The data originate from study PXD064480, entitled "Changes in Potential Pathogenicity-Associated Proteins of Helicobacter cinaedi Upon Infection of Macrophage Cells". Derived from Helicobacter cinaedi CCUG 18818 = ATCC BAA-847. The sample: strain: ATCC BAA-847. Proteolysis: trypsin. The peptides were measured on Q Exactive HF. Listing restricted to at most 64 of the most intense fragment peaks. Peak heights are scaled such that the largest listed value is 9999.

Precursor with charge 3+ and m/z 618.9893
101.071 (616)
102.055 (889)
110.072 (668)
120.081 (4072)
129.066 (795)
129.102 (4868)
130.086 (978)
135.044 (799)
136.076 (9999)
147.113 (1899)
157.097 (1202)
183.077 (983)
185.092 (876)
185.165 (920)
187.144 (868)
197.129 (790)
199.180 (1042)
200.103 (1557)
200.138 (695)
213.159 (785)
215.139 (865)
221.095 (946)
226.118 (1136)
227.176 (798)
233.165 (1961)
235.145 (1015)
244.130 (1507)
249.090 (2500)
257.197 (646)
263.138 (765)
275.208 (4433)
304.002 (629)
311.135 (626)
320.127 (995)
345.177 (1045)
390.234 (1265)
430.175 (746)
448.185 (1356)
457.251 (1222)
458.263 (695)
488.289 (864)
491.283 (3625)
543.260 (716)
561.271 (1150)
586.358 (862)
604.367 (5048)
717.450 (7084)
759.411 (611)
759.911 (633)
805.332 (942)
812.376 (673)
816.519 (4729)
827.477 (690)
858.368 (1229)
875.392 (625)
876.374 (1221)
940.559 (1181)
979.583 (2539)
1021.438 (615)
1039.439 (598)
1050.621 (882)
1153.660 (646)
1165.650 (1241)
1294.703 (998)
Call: M[Oxidation]TAQLEN[Deamidated]AYVLLTDKK
Estimated confidence: 0.99
Mods: oxidation on M1 and deamidation on N7
Molecular formula: C81H135N19O28S
Calculated monoisotopic mass: 1853.9445 Da
Matched intensity: 81%
Cleavages seen: 14 of 15
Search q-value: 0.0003
From protein: Chaperonin GroEL (groEL, A0AAI8QI73)
Location: 210-225
Measured neutral mass: 1853.946 Da
Residues the ladder does not order: M1-T2
Matched peaks:
101.071	Imm-Q
102.055	Imm-E
129.102	y1-H2O
130.086	y1-NH3
136.076	Imm-Y
147.113	y1
185.092	b2-CH4SO
185.165	VL-CO internal
187.144	LT-CO internal
197.129	LT-H2O internal
199.180	LL-CO internal
200.103	AQ internal
213.159	VL internal
215.139	LT internal
221.095	a2
227.176	LL internal
235.145	YV-CO internal
244.130	DK internal
249.090	b2
257.197	y2-H2O
263.138	YV internal
275.208	y2
320.127	b3
345.177	TDK internal
390.234	y3
430.175	b4-H2O
448.185	b4
458.263	LTDK internal
491.283	y4
543.260	b5-H2O
561.271	b5
586.358	y5-H2O
604.367	y5
717.450	y6
759.411	y13-H2O++
759.911	y13-NH3++
805.332	b7
812.376	b8-CH4SO
816.519	y7
858.368	b8-H2O
876.374	b8
979.583	y8
1021.438	b9-H2O
1039.439	b9
1050.621	y9
1165.650	y10
1294.703	y11